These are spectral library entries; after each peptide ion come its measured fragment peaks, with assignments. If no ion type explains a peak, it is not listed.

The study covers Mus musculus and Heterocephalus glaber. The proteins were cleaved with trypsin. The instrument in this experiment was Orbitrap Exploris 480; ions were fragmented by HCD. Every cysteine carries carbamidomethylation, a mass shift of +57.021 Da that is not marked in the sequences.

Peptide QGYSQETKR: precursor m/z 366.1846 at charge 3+
136.076	100	immonium Y
175.119	27	y1
202.635	24	y3 2+
258.149	22	y4-H2O 2+
374.702	70	y6 2+
533.308	65	y4
661.367	25	y5
748.392	32	y6
ID confidence: 99%

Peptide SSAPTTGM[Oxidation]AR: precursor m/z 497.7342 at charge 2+
157.061	24	b2-H2O
175.072	13	b2
228.099	26	b3-H2O
375.186	100	y7 2+
450.212	21	y4
551.262	50	y5
588.309	31	y6-CH4SO
652.313	69	y6
685.363	80	y7-CH4SO
749.356	68	y7
ID confidence: 99%